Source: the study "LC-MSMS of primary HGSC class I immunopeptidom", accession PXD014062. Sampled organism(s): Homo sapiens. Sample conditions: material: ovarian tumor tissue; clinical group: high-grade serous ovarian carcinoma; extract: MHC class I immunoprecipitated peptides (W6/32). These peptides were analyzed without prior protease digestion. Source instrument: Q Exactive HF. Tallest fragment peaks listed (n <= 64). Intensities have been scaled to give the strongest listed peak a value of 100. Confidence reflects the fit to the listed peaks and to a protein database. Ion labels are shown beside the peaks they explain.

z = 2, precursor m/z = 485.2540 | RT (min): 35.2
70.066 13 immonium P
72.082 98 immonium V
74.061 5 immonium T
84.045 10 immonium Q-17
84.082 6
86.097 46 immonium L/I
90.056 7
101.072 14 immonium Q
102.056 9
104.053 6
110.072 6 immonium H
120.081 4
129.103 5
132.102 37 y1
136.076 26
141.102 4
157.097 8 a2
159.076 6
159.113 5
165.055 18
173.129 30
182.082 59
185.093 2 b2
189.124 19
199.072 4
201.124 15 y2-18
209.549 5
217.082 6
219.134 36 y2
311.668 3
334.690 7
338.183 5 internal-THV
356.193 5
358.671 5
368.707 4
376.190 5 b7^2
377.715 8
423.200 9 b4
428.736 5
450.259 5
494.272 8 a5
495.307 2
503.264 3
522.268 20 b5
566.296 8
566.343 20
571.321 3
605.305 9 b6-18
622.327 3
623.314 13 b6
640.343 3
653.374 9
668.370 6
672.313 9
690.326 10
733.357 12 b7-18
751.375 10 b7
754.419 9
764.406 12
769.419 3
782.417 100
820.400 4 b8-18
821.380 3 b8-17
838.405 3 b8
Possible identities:
#1 SPTHVTQSL [99%]
Mods: none
Chemical formula: C41H68N12O15
Monoisotopic mass: 968.4927 Da
Matched intensity: 46%
Backbone bonds with an ion: 6 of 8
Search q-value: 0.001
Protein: Mucin-16 (MUC16, Q8WXI7)
Protein positions: 1563-1571
Precursor neutral mass: 968.493 Da
Stretches of unproven order: S1-P2, T3-H4